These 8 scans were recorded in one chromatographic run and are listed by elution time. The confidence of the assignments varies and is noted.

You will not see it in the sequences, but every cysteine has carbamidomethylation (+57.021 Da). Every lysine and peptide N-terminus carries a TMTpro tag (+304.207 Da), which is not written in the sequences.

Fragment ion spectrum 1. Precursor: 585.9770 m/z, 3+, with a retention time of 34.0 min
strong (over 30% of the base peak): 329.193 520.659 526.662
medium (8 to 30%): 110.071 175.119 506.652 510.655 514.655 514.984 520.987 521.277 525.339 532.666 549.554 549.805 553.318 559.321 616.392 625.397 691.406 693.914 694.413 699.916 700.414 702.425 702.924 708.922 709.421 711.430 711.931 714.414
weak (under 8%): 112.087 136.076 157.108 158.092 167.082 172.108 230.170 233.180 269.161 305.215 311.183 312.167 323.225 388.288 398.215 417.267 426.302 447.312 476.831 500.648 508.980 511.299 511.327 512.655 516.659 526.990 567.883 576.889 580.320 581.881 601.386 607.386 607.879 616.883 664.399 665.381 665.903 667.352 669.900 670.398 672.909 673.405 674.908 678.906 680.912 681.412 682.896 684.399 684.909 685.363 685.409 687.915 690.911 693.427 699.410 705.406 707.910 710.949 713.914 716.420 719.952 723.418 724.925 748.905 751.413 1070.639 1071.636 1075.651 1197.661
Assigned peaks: {"y1": 175.119, "y3": 329.193, "b2++": 447.312, "y1-H2O": 157.108, "y1-NH3": 158.092, "y3-H2O": 311.183, "y3-NH3": 312.167, "y4-H3PO4": 398.215, "y5-H3PO4": 511.299, "b4-H3PO4++": 525.339, "b5-H3PO4++": 581.881, "b6-H3PO4++": 665.381, "b7-H3PO4++": 713.914, "precursor-H3PO4+++": 553.318, "imm(R-NH3)": 112.087, "cleaved tag": 305.215, "b7-H3PO4++ isotope": 714.414}
Putative peptide: KRSS[+79.9663]LS[+79.9663]PGR (prob. 70%); alternatively KRS[+79.9663]SLS[+79.9663]PGR (prob. 30%)
Positional isomers that this scan does not fully resolve.

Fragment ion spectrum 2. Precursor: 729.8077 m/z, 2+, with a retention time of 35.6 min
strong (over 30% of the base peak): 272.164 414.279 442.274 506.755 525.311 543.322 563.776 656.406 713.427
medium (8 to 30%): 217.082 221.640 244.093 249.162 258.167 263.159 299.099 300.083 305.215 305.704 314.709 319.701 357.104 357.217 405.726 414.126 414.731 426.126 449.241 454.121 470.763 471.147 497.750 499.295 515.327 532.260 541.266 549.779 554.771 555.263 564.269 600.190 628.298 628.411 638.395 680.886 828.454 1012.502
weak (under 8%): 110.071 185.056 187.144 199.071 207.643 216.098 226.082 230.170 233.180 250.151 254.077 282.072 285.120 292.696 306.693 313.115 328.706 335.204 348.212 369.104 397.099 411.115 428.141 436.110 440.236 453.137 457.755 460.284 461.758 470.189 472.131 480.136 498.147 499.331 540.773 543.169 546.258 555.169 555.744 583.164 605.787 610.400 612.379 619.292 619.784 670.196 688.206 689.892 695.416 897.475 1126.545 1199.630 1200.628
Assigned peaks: {"b1": 442.274, "b2": 543.322, "b3": 656.406, "b4": 713.427, "b5": 828.454, "b5++": 414.731, "b7++": 555.744, "y2-H2O": 217.082, "b2-H2O": 525.311, "b3-H2O": 638.395, "b4-H2O": 695.416, "b5-H2O++": 405.726, "b6-H3PO4": 897.475, "b6-H3PO4++": 449.241, "b7-H3PO4": 1012.502, "b7-H3PO4++": 506.755, "b8-H3PO4": 1126.545, "b8-H3PO4++": 563.776, "b9-H3PO4++": 628.298, "a1": 414.279, "a2": 515.327, "a3": 628.411, "NE-CO internal": 216.098, "NE-H2O internal": 226.082, "NE internal": 244.093, "LGDS[+79.9663] internal": 453.137, "imm(H)": 110.071, "cleaved tag": 305.215}
Putative peptide: HTLGDS[+79.9663]DNES (prob. 99%)
PTMs: phosphorylation on S6; Mass error: +0.8 ppm

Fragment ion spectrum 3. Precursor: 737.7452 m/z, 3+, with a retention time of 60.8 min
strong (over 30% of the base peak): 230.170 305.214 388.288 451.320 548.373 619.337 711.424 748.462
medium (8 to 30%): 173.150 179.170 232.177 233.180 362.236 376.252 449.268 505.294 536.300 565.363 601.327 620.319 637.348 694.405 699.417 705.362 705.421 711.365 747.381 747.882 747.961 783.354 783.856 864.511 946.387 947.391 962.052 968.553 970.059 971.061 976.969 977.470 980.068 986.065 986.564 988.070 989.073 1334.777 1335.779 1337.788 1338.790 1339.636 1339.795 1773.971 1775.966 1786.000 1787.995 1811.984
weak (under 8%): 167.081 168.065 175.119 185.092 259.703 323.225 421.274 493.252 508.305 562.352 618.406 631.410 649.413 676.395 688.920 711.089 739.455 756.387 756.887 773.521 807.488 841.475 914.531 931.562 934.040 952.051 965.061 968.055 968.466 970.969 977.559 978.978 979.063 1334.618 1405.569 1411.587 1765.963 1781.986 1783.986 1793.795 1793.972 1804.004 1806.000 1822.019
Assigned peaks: {"y1": 451.320, "y2": 565.363, "y3": 694.405, "y4": 807.488, "y5": 864.511, "y8++": 747.961, "b1": 362.236, "b2": 449.268, "b3": 536.300, "y3-H2O": 676.395, "b4-H3PO4": 619.337, "a2": 421.274, "a3": 508.305, "PTK internal": 631.410, "cleaved tag": 305.214}
Putative peptide: GSST[+79.9663]PTKGIENK (prob. 60%); alternatively GSSTPT[+79.9663]KGIENK (prob. 40%)
Positional isomers that this scan does not fully resolve.

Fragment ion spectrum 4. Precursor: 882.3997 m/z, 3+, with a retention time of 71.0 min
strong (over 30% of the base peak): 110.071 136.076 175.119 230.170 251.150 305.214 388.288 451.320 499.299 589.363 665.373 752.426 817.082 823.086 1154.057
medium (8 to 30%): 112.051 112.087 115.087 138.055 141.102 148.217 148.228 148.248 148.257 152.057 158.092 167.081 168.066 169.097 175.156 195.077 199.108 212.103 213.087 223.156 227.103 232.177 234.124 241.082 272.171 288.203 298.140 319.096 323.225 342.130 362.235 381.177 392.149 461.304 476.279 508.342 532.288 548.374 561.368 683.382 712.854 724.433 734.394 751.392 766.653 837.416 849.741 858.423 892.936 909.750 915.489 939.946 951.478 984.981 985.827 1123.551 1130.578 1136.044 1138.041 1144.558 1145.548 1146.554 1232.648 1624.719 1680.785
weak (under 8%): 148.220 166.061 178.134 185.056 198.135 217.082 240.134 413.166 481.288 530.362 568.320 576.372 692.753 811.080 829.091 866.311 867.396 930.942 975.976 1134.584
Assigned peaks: {"y1": 175.119, "y2": 288.203, "y4": 499.299, "b1": 362.235, "b2": 476.279, "b3": 589.363, "b4": 752.426, "b5": 915.489, "b7": 1130.578, "b11++": 858.423, "y1-NH3": 158.092, "y4-H2O": 481.288, "y5-H3PO4": 568.320, "y6-H3PO4": 665.373, "b12-H3PO4++": 892.936, "a3": 561.368, "a4": 724.433, "precursor-H3PO4+++": 849.741, "imm(H)": 110.071, "imm(R-NH3)": 112.087, "imm(Y)": 136.076, "cleaved tag": 305.214}
Putative peptide: GNIYYQSYEHRS[+79.9663]PS[+79.9663]PNIR (prob. 99%)
PTMs: phosphorylation on S12 and phosphorylation on S14; Mass error: -0.9 ppm

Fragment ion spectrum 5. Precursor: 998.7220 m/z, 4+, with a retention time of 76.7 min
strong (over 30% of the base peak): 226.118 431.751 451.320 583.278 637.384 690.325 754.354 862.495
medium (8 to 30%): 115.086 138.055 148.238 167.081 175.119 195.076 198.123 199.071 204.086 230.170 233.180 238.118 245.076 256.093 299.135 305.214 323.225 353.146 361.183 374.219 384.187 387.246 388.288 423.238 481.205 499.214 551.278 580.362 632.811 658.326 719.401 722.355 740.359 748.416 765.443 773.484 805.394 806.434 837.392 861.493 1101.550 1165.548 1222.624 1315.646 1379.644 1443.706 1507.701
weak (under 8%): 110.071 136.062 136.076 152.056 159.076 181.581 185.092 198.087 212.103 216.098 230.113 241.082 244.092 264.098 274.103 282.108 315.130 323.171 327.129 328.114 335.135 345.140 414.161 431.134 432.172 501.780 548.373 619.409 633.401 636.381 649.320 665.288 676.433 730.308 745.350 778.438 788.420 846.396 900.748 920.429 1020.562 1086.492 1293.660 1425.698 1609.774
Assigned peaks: {"y1": 451.320, "y2": 580.362, "y3": 637.384, "y4": 765.443, "y5": 862.495, "y5++": 431.751, "y7": 1020.562, "y9": 1222.624, "y10": 1293.660, "b3": 719.401, "b4": 806.434, "b7": 1165.548, "b7++": 583.278, "b8++": 632.811, "b9": 1379.644, "b9++": 690.325, "b10": 1507.701, "b10++": 754.354, "y4-NH3": 748.416, "y4-H2O++": 374.219, "y5-NH3++": 423.238, "y7-H2O++": 501.780, "b4-H2O": 788.420, "b7-CH4SO": 1101.550, "b9-CH4SO": 1315.646, "b10-CH4SO": 1443.706, "b10-H2O++": 745.350, "b12-H3PO4++": 837.392, "b17-H3PO4++": 1086.492, "a4": 778.438, "SA internal": 159.076, "SP-H2O internal": 167.081, "SP internal": 185.092, "QS-H2O internal": 198.087, "QP-CO internal": 198.123, "TQ-H2O internal": 212.103, "QS internal": 216.098, "QP internal": 226.118, "TQ internal": 230.113, "DQ internal": 244.092, "ASD-H2O internal": 256.093, "ASD internal": 274.103, "AQD internal": 315.130, "QDT-H2O internal": 327.129, "QDT internal": 345.140, "PSAQ internal": 384.187, "DTQS internal": 432.172, "PSAQD internal": 499.214, "cleaved tag": 305.214}
Putative peptide: REESPM[+15.9949]DVDQPS[+79.9663]PSAQDTQSIASDGTPQGEK (prob. 75%); alternatively REESPM[+15.9949]DVDQPSPS[+79.9663]AQDTQSIASDGTPQGEK (prob. 10%)
Positional isomers that this scan does not fully resolve.

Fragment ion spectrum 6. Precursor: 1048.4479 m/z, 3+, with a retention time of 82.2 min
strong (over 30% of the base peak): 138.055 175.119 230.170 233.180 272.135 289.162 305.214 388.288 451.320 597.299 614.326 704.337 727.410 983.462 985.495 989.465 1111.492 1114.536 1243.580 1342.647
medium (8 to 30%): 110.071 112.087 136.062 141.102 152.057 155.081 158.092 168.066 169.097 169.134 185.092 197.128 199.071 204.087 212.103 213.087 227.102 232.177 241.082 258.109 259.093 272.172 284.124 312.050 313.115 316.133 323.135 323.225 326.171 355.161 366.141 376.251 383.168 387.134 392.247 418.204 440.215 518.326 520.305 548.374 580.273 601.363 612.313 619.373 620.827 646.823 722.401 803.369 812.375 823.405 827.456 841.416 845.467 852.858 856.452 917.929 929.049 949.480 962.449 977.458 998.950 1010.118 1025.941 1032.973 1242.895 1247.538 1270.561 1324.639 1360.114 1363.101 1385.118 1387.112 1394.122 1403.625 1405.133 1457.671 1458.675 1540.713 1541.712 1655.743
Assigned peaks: {"y1": 175.119, "y2": 289.162, "y3": 418.204, "y5": 614.326, "y6": 727.410, "y7": 856.452, "y8": 985.495, "y9": 1114.536, "y10": 1243.580, "y11": 1342.647, "y12": 1457.671, "b1": 392.247, "b2": 520.305, "b4": 722.401, "b8++": 612.313, "y1-NH3": 158.092, "y2-NH3": 272.135, "y5-NH3": 597.299, "y11-H2O": 1324.639, "y13-H3PO4": 1540.713, "y14-H3PO4": 1655.743, "b9-H3PO4++": 646.823, "b10-H3PO4++": 704.337, "PVE internal": 326.171, "PVEN internal": 440.215, "imm(R-NH3)": 112.087, "cleaved tag": 305.214, "y12 isotope": 1458.675, "y13-H3PO4 isotope": 1541.712}
Putative peptide: SQTTTERDS[+79.9663]DT[+79.9663]DVEEEELPVENR (prob. 85%); alternatively SQTTT[+79.9663]ERDSDT[+79.9663]DVEEEELPVENR (prob. 10%)
Positional isomers that this scan does not fully resolve.
PTMs: phosphorylation on S9 and phosphorylation on T11; Mass error: +0.9 ppm

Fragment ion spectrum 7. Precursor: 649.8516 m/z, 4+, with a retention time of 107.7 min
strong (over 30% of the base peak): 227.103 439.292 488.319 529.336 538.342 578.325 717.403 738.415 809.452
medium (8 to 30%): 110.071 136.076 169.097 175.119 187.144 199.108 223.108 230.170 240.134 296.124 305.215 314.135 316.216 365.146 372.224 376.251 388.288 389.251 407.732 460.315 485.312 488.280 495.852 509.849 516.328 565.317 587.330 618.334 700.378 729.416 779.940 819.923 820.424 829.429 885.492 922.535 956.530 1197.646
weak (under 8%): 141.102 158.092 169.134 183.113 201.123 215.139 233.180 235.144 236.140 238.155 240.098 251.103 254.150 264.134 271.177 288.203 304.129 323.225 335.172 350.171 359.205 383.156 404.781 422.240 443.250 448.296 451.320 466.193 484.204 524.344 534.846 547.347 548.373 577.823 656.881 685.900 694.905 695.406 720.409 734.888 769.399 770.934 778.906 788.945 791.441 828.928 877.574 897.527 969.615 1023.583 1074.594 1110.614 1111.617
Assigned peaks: {"y1": 175.119, "y2": 288.203, "y3": 389.251, "y4": 488.319, "y6": 738.415, "y7": 809.452, "y8": 922.535, "y9": 1023.583, "y10": 1110.614, "y11": 1197.646, "b1": 376.251, "b2++": 404.781, "b3++": 488.280, "b5++": 587.330, "b7++": 700.378, "y1-NH3": 158.092, "y2-NH3": 271.177, "y3-NH3": 372.224, "y6-H2O": 720.409, "y7-H2O": 791.441, "b3-H3PO4": 877.574, "b3-H3PO4++": 439.292, "b5-H3PO4++": 538.342, "b5-H2O++": 578.325, "b8-H3PO4++": 694.905, "b8-H2O++": 734.888, "b10-H3PO4++": 788.945, "b10-H2O++": 828.928, "VT-H2O internal": 183.113, "TI-CO internal": 187.144, "PT internal": 199.108, "VT internal": 201.123, "TI internal": 215.139, "SY-CO internal": 223.108, "PE internal": 227.103, "SY internal": 251.103, "PES-H2O internal": 296.124, "PES internal": 314.135, "SYV internal": 350.171, "imm(Y)": 136.076, "cleaved tag": 305.215, "b8-H3PO4++ isotope": 695.406, "b10-H2O++ isotope": 829.429, "y10 isotope": 1111.617}
Putative peptide: AKS[+79.9663]PTPESSTIASYVTLR (prob. 95%)
PTMs: phosphorylation on S3; Mass error: -1.3 ppm

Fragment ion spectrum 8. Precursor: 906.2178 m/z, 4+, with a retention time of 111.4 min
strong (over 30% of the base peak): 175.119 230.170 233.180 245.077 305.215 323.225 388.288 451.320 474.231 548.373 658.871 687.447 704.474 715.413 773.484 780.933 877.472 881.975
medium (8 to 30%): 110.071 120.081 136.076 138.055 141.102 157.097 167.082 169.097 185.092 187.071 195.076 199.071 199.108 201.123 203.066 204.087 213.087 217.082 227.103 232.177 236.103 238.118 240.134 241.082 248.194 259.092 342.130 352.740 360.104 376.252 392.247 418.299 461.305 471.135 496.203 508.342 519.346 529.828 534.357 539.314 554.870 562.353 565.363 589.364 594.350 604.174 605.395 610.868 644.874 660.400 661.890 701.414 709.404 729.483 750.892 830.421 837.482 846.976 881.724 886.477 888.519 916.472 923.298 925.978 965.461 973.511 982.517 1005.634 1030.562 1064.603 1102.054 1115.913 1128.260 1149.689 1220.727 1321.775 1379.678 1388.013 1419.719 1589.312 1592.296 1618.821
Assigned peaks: {"y1": 175.119, "y3": 704.474, "y3++": 352.740, "y6": 1005.634, "y8": 1149.689, "y9": 1220.727, "y9++": 610.868, "y10": 1321.775, "y13++": 846.976, "b1": 392.247, "b2": 539.314, "b4++": 529.828, "b5++": 594.350, "b6++": 658.871, "b7++": 715.413, "b8++": 780.933, "b11++": 965.461, "y3-NH3": 687.447, "y16-H3PO4++": 982.517, "b11-H3PO4++": 916.472, "b14-H3PO4++": 1102.054, "precursor-H3PO4++++": 881.724, "imm(F)": 120.081, "cleaved tag": 305.215, "precursor-H3PO4++++ isotope": 881.975}
Putative peptide: SFSKEELMS[+79.9663]SDLEETAGSTSIPKR (prob. 50%); alternatively SFSKEELMSS[+79.9663]DLEETAGSTSIPKR (prob. 50%)
Positional isomers that this scan does not fully resolve.

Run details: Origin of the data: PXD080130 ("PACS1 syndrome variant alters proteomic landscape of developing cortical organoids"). Sample source (organism): Homo sapiens. Experimental condition: material: cortical organoids. The digesting enzyme was trypsin. Acquired on Orbitrap Fusion Lumos with HCD.